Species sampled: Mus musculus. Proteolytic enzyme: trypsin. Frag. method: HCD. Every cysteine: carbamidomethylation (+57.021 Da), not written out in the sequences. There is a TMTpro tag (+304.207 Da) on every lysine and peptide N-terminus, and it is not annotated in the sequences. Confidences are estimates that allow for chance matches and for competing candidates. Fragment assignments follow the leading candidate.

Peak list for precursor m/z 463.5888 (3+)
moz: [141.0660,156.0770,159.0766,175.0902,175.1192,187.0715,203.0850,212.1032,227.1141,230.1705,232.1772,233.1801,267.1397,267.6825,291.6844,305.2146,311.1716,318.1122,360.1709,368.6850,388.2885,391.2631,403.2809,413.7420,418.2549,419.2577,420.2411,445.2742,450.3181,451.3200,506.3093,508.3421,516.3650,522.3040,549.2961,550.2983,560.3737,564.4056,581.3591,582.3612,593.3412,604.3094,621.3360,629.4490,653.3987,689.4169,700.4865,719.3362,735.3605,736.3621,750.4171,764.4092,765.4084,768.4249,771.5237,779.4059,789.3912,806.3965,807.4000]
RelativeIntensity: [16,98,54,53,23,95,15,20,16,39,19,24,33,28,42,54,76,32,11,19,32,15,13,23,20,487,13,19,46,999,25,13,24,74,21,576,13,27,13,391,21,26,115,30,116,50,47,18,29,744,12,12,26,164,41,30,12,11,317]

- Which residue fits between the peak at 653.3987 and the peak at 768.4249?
  Gap 115.0262: aspartate (D), residue mass 115.0269.

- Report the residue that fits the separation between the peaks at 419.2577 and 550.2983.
  They sit 131.0406 apart, and that matches methionine (M) (residue mass 131.0405).

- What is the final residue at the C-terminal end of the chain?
  That is lysine (K).

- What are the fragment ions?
  451.32 [y1 +K], 582.36 [y2 +M], 291.68 [y2²⁺], 653.40 [y3 +A], 768.42 [y4 +D], 419.26 [b1 +N], 550.30 [b2 +M], 621.34 [b3 +A], 736.36 [b4 +D], 807.40 [b5 +A], 750.42 [y4-H2O], 604.31 [b3-NH3], 719.34 [b4-NH3], 789.39 [b5-H2O], 391.26 [a1], 522.30 [a2], 593.34 [a3], 779.41 [a5], 159.08 [int(AD-CO)], 175.09 [int(MA-CO)], 187.07 [int(AD)], 203.09 [int(MA)], 318.11 [int(MAD)], 305.21 [cleaved tag]

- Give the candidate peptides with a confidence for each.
    NMADAMK, 0.99

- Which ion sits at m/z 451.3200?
  For m/z 451.3200, the assignment is y1: the last residue (K), charge 1+.